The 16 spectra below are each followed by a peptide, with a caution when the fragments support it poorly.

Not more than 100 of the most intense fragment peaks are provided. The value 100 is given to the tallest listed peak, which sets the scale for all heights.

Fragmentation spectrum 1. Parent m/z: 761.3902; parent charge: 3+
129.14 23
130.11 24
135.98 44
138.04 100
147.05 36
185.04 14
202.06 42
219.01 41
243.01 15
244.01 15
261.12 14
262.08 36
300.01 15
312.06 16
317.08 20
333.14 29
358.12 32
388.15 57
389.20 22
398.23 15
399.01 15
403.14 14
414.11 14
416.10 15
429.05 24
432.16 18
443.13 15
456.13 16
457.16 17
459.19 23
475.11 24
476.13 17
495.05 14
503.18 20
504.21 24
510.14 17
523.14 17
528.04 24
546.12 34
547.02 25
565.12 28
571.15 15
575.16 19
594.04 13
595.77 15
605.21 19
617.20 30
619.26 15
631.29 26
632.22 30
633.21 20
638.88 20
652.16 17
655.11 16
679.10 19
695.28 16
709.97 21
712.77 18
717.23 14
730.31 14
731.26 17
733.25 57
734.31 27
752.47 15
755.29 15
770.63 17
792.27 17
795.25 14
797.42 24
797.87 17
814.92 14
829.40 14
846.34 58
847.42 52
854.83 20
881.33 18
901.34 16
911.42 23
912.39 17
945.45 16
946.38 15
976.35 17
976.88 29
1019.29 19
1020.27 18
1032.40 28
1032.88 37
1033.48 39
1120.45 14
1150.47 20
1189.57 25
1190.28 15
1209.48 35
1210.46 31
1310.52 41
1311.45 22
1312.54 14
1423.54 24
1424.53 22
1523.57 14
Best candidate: unknown
Precursor neutral mass: 2281.149 Da

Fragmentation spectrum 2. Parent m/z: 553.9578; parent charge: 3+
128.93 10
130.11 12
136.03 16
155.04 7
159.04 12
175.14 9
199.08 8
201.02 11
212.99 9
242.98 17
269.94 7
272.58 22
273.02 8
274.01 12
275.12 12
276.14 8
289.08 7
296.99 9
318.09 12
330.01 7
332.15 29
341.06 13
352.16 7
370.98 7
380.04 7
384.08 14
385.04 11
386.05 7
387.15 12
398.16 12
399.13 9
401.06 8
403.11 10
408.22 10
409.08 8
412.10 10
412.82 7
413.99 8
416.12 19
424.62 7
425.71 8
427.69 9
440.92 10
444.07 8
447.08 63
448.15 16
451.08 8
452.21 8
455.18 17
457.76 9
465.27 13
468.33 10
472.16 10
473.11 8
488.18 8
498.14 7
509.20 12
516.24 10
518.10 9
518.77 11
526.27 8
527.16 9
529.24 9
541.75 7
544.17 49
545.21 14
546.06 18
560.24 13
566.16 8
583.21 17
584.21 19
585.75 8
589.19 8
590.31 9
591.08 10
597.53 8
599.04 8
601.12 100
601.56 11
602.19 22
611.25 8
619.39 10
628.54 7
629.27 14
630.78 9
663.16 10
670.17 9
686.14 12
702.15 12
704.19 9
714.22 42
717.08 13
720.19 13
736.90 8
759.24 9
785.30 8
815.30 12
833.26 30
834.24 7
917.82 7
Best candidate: IESGEIFGLLGPN(deam)GAGK (confident)
Calculated mass: 1658.8516 Da; Precursor neutral mass: 1658.852 Da; Order not fixed by the main ion series: I1-E2, E5-I6, F7-G8, A15-K17
Interpreted peaks:
601.12  y7
447.08  y5
544.17  y6
714.22  y8
833.26  b8
332.15  y4
242.98  b2
448.15  y5 M+1
629.27  b6
545.21  y6 M+1
275.12  y3
387.15  b4
815.30  b8-H2O
128.93  y1-H2O
516.24  y11^2 or b5
527.16  y6-NH3
498.14  b5-H2O
834.24  b8 M+1
330.01  b3

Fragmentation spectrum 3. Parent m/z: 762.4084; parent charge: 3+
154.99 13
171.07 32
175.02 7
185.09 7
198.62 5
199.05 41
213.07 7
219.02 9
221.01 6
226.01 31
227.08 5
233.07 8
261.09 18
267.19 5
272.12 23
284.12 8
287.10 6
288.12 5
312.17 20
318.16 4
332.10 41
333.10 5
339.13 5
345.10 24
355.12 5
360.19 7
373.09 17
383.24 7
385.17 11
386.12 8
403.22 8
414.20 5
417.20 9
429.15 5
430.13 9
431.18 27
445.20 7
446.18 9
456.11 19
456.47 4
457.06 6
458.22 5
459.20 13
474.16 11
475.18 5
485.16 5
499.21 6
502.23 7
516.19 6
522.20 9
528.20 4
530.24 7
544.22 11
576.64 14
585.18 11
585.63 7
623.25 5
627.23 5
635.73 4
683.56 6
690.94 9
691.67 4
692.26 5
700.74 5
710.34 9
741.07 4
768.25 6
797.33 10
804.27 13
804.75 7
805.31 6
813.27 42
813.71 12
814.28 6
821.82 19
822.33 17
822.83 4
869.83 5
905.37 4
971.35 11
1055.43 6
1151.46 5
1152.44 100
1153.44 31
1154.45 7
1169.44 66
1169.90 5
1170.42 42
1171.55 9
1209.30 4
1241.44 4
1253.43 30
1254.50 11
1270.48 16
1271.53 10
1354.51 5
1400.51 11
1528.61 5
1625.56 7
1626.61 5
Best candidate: VVLFALPGAFTPTC(pam)SSTHLPR (leaning)
Precursor neutral mass: 2284.203 Da
Interpreted peaks:
1152.44  y10-NH3
1169.44  y10
199.05  b2
171.07  a2
1153.44  y10-NH3 M+1
431.18  a4
272.12  y2
312.17  b3
821.82  y15^2
1270.48  y11
459.20  b4
585.18  y10^2
385.17  y3
971.35  y8
797.33  y7
1271.53  y11 M+1
522.20  y4
710.34  y6
284.12  a3
502.23  a5
175.02  y1
530.24  b5
1055.43  y9-NH3
499.21  b10-H2O^2
692.26  y6-H2O
1151.46  y10-H2O
623.25  y5
1528.61  y14-NH3
635.73  y11^2

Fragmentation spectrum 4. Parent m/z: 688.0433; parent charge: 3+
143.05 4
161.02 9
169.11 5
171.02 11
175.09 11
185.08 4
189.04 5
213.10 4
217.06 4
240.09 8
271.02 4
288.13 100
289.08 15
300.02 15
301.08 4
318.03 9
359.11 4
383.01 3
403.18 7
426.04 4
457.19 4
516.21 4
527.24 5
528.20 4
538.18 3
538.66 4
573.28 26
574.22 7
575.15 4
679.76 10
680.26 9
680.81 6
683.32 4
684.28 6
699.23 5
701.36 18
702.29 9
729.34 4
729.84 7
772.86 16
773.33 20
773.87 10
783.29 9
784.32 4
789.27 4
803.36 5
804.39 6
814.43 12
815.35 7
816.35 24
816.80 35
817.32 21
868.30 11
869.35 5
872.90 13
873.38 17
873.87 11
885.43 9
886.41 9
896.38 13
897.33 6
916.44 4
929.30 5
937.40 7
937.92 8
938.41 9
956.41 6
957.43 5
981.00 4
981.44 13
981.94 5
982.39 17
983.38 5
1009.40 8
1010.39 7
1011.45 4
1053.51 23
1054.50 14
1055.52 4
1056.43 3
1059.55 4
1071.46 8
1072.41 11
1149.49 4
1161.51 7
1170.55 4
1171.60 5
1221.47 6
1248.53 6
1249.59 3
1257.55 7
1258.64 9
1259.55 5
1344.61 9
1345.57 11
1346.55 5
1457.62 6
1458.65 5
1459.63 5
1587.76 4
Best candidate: not identified
Precursor neutral mass: 2061.108 Da

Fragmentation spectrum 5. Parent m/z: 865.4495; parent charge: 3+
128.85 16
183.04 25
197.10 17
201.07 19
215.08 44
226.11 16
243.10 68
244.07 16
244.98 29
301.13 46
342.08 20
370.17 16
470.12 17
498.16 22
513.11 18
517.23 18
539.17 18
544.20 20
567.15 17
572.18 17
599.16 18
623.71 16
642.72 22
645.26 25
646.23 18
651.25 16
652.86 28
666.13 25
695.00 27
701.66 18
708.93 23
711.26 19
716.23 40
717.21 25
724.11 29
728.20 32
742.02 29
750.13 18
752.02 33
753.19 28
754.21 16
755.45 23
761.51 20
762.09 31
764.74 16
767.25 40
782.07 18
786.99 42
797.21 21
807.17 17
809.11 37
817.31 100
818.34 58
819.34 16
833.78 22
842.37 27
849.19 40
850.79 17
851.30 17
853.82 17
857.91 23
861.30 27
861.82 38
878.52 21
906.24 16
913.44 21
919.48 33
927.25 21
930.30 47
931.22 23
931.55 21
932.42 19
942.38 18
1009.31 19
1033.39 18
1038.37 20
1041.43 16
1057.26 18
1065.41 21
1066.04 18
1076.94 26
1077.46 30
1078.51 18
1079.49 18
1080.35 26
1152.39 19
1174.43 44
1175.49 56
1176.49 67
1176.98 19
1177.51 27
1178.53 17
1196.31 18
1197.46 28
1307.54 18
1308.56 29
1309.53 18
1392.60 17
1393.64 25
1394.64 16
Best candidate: unknown
Precursor neutral mass: 2593.327 Da

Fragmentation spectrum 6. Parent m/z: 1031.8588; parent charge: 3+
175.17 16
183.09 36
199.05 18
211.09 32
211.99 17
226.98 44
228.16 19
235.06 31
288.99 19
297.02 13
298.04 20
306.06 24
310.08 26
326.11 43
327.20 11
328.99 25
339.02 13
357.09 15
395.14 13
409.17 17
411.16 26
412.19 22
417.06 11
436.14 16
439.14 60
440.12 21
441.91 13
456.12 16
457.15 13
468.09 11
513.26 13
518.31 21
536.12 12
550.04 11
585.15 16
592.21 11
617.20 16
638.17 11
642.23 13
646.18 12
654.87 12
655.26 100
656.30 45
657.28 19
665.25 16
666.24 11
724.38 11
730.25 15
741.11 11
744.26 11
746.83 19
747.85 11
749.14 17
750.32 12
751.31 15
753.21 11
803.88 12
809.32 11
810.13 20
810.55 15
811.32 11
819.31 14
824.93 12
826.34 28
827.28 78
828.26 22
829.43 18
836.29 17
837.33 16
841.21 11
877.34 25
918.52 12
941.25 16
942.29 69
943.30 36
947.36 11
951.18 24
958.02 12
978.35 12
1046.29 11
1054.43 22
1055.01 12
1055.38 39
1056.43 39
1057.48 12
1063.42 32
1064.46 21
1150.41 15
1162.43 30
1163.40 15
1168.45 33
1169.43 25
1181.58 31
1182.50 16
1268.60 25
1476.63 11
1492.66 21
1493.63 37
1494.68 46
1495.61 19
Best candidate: YAALC(cam)QEGGLVPIVEPEVLIDGN(deam)HTLER (fairly confident)
Calculated mass: 3092.5489 Da; Precursor neutral mass: 3092.555 Da; Order not fixed by the main ion series: Y1-A2, L4-E7, G8-L10, P12-E15, P16-V18, G22-N23, L26-R28
Interpreted peaks:
655.26  y5
827.28  y7
942.29  y8
656.30  y5 M+1
1055.38  y9
1493.63  y13
943.30  y8 M+1
1168.45  y10
1063.42  b10
235.06  b2
1162.43  b11
1169.43  y10 M+1
306.06  b3
828.26  y7 M+1
518.31  y4
1064.46  b10 M+1
836.29  b7
1163.40  b11 M+1
638.17  y5-NH3
809.32  y7-H2O
1476.63  y13-NH3
753.21  y6-NH3
417.06  y3

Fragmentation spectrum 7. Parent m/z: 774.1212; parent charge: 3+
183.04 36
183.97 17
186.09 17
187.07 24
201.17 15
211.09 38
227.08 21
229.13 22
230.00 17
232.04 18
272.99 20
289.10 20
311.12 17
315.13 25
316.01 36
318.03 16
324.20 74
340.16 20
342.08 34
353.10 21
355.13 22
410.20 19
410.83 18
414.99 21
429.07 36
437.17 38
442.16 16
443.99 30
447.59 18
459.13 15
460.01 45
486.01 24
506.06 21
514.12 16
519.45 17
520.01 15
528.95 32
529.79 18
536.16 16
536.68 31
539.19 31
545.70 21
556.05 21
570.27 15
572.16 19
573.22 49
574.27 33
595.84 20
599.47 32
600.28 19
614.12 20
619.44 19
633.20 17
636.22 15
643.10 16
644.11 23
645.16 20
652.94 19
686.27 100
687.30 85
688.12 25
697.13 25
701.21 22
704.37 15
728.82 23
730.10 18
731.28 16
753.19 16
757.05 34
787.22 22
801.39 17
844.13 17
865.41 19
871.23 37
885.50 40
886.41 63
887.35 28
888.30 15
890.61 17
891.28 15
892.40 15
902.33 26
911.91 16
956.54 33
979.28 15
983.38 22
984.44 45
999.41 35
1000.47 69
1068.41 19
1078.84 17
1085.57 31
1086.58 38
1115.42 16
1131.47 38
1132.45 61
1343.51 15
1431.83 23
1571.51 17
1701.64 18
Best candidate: PLLILAEDIEKEALATLVVNR (confident)
Calculated mass: 2319.3413 Da; Precursor neutral mass: 2319.342 Da; Order not fixed by the main ion series: P1-L2, A6-D8, I9-K11, L14-V19, N20-R21
Interpreted peaks:
324.20  b3
886.41  y16^2
885.50  y8
437.17  b4
211.09  b2
183.04  a2
999.41  y18^2
956.54  y9
1085.57  y10
289.10  y2
865.41  b8
801.39  b15-H2O^2
704.37  y19^3

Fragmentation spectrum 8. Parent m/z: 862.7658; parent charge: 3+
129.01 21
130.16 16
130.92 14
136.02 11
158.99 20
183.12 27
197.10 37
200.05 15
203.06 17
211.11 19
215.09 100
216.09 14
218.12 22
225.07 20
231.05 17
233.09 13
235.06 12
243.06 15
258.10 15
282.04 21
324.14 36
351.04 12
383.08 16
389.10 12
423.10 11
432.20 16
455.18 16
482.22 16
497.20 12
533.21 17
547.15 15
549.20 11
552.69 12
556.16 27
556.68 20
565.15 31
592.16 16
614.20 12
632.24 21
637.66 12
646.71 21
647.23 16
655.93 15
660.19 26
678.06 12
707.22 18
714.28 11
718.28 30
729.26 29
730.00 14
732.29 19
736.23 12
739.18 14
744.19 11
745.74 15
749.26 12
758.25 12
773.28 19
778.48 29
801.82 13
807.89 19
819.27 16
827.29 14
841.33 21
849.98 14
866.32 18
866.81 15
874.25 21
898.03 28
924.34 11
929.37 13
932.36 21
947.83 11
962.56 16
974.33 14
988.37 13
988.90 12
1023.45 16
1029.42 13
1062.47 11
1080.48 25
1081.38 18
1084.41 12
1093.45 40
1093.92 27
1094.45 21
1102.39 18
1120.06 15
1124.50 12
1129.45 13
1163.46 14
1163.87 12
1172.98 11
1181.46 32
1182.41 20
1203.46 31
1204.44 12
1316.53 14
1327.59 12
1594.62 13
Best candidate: EIGTPIIMHDYLTGGFTANTTLAK with a sodium ion in place of a proton (+21.982 Da); the site is not settled (fairly confident)
Precursor neutral mass: 2585.276 Da
Interpreted peaks:
215.09  a2
1093.45  y20^2
324.14  y6^2
1181.46  y12
565.15  b10^2
718.28  y7
1080.48  y11
218.12  y2
282.04  b3-H2O
129.01  y1-H2O
646.71  b11^2
225.07  b2-H2O
1182.41  y12 M+1
866.32  y16^2
1081.38  y11 M+1
533.21  y5
647.23  y6
819.27  y8
432.20  y4
383.08  b4-H2O
1023.45  y10
243.06  b2
200.05  y2-H2O
974.33  b9-H2O
1129.45  b10
1594.62  y15
988.37  y18^2
1062.47  y11-H2O
136.02  immonium Y
1172.98  y22^2

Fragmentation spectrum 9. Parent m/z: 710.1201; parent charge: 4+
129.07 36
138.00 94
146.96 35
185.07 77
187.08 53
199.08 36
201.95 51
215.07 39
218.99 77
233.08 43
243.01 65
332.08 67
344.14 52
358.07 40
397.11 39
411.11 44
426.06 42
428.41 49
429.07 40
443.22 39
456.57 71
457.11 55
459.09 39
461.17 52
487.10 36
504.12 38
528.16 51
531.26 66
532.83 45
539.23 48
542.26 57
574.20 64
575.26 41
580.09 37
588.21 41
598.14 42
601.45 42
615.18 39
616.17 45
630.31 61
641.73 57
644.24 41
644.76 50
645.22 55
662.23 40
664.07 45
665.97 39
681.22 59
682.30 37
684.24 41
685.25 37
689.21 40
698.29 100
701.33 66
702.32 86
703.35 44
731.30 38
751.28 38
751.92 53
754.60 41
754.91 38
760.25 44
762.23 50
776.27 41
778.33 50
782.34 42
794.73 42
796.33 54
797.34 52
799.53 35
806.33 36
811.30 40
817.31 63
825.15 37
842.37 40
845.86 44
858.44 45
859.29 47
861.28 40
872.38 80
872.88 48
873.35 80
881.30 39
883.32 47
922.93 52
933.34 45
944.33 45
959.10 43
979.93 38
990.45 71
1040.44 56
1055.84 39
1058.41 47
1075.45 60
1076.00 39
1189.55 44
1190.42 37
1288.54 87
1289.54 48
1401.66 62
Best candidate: unassigned
Precursor neutral mass: 2836.451 Da

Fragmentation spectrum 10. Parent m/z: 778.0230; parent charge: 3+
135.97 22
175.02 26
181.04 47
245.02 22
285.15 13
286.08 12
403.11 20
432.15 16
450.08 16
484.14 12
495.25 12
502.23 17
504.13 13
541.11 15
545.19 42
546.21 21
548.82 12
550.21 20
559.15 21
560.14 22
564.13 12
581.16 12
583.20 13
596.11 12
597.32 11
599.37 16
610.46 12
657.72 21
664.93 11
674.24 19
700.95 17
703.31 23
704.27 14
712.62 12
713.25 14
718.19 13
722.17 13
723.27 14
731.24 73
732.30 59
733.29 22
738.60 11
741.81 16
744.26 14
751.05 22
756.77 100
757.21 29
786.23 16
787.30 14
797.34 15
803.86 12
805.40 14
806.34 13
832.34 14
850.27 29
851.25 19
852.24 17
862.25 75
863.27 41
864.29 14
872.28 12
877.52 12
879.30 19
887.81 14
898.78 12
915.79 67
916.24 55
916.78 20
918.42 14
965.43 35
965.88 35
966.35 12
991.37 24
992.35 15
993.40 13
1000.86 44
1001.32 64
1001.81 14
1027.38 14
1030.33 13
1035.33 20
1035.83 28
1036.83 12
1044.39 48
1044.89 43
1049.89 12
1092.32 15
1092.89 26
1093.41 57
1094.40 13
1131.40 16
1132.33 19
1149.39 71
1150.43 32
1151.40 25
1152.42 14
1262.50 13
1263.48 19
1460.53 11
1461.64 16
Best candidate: unidentified
Precursor neutral mass: 2331.047 Da

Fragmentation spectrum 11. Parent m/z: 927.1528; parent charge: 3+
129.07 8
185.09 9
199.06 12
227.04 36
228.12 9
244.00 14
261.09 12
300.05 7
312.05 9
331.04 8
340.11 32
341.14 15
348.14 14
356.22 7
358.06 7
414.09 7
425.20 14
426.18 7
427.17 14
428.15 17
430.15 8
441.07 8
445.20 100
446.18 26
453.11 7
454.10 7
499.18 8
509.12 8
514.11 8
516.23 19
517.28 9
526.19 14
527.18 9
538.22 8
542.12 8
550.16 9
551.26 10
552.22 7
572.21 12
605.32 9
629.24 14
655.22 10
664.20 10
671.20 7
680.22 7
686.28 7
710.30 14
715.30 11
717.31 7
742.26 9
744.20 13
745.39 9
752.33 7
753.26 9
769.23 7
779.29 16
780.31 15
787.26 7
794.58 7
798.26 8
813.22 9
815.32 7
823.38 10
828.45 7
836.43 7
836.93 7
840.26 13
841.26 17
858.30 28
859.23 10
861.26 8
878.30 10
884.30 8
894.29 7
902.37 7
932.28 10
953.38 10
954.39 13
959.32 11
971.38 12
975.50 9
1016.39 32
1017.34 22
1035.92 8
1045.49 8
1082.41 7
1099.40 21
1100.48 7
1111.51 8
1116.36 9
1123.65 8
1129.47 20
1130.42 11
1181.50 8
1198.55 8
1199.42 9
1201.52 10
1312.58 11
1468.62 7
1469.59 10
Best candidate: N(deam)QSGATLNAIAGVLPELIGGSADLAPSNK (leaning) / NQ(deam)SGATLNAIAGVLPELIGGSADLAPSNK (doubtful)
Precursor neutral mass: 2778.437 Da
Interpreted peaks (top candidate):
445.20  y4
227.04  b2-NH3
1016.39  y11
858.30  b9
446.18  y4 M+1
1017.34  y11 M+1
1099.40  b12
1129.47  y12
516.23  y5
841.26  b9-NH3 or y17^2
428.15  y4-NH3
427.17  y4-H2O
244.00  b2
629.24  y6
348.14  y3
840.26  b9-H2O
744.20  y7
954.39  b10-NH3
261.09  y2
971.38  b10
959.32  y10
1130.42  y12 M+1
655.22  b7-H2O
859.23  b9 M+1
953.38  b10-H2O
1111.51  y12-H2O
441.07  b5-H2O
1181.50  b13-NH3
798.26  y8-NH3
499.18  y5-NH3
1198.55  b13
1123.65  b24-H2O^2
542.12  b6-H2O
331.04  b3
129.07  y1-H2O
787.26  b8
902.37  y9
1100.48  b12 M+1
1468.62  y15
1082.41  b12-NH3
686.28  y14^2
815.32  y8

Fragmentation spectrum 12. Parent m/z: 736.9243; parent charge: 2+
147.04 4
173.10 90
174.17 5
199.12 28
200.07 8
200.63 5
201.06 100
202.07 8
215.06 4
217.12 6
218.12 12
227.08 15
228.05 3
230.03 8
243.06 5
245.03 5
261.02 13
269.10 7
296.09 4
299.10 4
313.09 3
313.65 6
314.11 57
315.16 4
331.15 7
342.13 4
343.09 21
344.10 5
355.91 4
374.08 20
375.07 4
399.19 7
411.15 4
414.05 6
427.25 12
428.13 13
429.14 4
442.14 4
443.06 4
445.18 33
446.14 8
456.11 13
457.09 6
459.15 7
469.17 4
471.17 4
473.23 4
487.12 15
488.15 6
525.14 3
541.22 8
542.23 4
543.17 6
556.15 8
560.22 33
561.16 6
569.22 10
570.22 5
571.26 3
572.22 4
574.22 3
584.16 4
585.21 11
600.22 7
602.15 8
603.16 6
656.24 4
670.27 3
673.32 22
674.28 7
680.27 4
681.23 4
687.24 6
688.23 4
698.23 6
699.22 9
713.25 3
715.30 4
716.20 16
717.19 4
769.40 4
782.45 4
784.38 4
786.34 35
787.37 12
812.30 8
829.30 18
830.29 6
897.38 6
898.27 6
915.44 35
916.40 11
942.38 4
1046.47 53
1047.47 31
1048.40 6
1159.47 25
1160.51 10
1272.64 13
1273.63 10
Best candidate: TVIIMELINN(deam)IAK (tentative) / TVIIMELIN(deam)NIAK (tentative)
Precursor neutral mass: 1471.834 Da
Interpreted peaks (top candidate):
201.06  b2
173.10  a2
314.11  b3
1046.47  y9
915.44  y8
786.34  y7
560.22  y5
1047.47  y9 M+1
1159.47  y10
673.32  y6
1272.64  y11
428.13  y4-H2O
427.25  b4
787.37  y7 M+1
218.12  y2
916.40  y8 M+1
1160.51  y10 M+1
1273.63  y11 M+1
446.14  y4
674.28  y6 M+1
331.15  y3
399.19  a4
897.38  y8-H2O
543.17  y5-NH3
687.24  b6
561.16  y5 M+1
656.24  y6-NH3
296.09  b3-H2O
147.04  y1
769.40  y7-NH3
782.45  b7-H2O

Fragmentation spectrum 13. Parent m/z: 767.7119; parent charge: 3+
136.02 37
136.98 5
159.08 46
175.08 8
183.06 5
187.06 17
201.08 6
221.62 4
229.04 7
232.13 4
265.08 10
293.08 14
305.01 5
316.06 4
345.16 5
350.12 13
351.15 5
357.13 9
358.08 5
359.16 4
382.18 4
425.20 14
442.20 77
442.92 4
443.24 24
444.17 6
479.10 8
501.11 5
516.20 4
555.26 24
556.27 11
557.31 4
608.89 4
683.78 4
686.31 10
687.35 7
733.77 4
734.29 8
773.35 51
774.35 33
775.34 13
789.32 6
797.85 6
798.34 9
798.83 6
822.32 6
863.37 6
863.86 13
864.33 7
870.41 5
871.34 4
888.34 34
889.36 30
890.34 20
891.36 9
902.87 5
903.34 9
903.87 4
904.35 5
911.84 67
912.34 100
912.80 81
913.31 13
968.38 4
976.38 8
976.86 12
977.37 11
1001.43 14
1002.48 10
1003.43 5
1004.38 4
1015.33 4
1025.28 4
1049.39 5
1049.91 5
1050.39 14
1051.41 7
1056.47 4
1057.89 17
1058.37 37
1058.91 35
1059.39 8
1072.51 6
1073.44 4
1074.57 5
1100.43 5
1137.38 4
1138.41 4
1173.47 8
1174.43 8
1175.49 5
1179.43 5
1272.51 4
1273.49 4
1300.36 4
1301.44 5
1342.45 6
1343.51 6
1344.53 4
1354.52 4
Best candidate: no confident match
Precursor neutral mass: 2300.114 Da

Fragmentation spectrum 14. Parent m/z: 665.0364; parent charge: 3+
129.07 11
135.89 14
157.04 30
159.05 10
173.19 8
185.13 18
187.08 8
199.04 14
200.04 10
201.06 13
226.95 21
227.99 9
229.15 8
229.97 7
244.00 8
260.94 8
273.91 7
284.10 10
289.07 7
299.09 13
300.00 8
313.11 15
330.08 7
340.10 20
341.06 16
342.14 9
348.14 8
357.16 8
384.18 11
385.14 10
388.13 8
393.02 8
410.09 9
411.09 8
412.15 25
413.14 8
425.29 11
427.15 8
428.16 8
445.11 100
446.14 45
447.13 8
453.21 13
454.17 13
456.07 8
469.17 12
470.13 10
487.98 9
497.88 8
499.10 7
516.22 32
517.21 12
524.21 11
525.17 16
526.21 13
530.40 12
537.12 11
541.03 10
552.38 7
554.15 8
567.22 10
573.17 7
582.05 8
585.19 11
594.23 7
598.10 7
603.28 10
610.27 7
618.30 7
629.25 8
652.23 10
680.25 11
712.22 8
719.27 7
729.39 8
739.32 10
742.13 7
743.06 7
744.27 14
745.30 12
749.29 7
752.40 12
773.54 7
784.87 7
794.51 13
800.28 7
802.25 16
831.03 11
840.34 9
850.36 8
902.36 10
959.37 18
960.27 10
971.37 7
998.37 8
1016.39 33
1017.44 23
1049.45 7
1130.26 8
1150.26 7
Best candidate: AIAGVLPELIGGSADLAPSNK (confident)
Calculated mass: 1992.0892 Da; Precursor neutral mass: 1992.087 Da; Order not fixed by the main ion series: A1-I2, A3-G4, P7-I10, S13-A14, N20-K21
Interpreted peaks:
445.11  y4
1016.39  y11
516.22  y5
157.04  a2
412.15  b5
1017.44  y11 M+1
185.13  b2
959.37  y10
525.17  b6
313.11  b4
744.27  y7
517.21  y5 M+1
384.18  a5
739.32  b16^2
960.27  y10 M+1
902.36  y9
260.94  y2
428.16  y4-NH3
427.15  y4-H2O
244.00  y2-NH3
348.14  y3
413.14  b5 M+1
629.25  y6
330.08  y3-H2O

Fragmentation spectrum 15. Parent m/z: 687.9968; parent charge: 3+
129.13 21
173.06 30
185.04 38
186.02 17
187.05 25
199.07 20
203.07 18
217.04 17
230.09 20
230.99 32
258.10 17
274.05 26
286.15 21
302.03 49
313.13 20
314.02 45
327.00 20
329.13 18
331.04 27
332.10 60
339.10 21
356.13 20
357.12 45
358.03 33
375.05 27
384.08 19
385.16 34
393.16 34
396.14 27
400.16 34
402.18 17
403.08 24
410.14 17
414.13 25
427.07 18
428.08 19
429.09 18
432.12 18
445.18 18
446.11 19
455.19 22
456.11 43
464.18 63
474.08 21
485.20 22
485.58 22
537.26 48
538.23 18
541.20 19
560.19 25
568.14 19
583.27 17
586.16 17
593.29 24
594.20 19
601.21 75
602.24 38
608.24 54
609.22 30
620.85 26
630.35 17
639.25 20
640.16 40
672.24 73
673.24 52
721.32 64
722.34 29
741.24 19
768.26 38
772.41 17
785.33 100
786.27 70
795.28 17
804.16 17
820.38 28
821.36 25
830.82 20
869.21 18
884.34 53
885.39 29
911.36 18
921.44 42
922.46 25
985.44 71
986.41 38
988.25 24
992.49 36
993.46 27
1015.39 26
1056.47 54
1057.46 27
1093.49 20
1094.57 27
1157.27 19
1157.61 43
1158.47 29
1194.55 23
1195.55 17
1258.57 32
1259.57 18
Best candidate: TN(deam)DAAGDGTTTATVLAHAM(ox)VK (leaning)
Precursor neutral mass: 2060.969 Da
Interpreted peaks:
785.33  y7
601.21  y5
672.24  y6
985.44  y9
464.18  y4
332.10  b3
1056.47  y10
884.34  y8
314.02  b3-H2O
1157.61  y11
456.11  b5-H2O
602.24  y5 M+1
986.41  y9 M+1
393.16  y3
1258.57  y12
1158.47  y11 M+1
885.39  y8 M+1
375.05  a4 or y3-H2O
1057.46  y10 M+1
988.25  b11-H2O
403.08  b4
474.08  b5
639.25  b14^2
830.82  y17^2
446.11  y4-H2O or a5
1259.57  y12 M+1
795.28  y16^2
804.16  b9
217.04  b2

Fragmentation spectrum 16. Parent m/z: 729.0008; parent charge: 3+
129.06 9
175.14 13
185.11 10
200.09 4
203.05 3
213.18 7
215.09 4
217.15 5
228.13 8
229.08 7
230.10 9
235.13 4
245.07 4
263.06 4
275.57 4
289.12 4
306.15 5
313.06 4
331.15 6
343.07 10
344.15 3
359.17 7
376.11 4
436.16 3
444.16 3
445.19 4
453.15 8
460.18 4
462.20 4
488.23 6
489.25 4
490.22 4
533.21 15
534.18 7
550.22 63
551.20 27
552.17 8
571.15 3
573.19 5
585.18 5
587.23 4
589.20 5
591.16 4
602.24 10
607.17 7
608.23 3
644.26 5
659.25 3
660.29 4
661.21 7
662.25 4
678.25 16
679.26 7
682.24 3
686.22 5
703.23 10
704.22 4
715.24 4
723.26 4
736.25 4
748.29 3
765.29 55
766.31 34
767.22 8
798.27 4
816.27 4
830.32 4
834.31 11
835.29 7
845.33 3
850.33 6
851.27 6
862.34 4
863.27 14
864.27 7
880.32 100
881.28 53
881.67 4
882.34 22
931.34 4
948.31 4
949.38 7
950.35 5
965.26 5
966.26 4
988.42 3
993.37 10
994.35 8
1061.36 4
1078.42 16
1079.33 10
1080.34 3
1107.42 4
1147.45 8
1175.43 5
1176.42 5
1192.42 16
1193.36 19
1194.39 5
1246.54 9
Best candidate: GGLDFTKDDENIN(deam)SQPFMR (fairly confident) / GGLDFTKDDENINSQ(deam)PFMR (doubtful)
Calculated mass: 2183.9793 Da; Precursor neutral mass: 2183.981 Da; Order not fixed by the main ion series: G1-L3, F5-T6, K7-D8
Interpreted peaks (top candidate):
880.32  y7
550.22  y4
765.29  y6
881.28  y7 M+1
766.31  y6 M+1
551.20  y4 M+1
678.25  y5
1078.42  b10
1192.42  b11
533.21  y4-NH3
863.27  y7-NH3
175.14  y1
834.31  b8
1079.33  b10 M+1
343.07  b4
993.37  y8
228.13  b3
453.15  y3
949.38  b9
661.21  y5-NH3
864.27  y7-NH3 M+1
835.29  b8 M+1
679.26  y5 M+1
534.18  y4-NH3 M+1
306.15  y2
950.35  b9 M+1
573.19  b6-H2O
200.09  a3
862.34  y7-H2O
660.29  y5-H2O
816.27  b8-H2O
1107.42  y9
591.16  b6
436.16  y3-NH3
748.29  y6-NH3

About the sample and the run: This sample is of Trichodesmium erythraeum IMS101 origin. Sample details: strain: IMS101. The digesting enzyme was trypsin. Spectra were acquired on Orbitrap Fusion. MS2 resolution: low (0.5 m/z tolerance).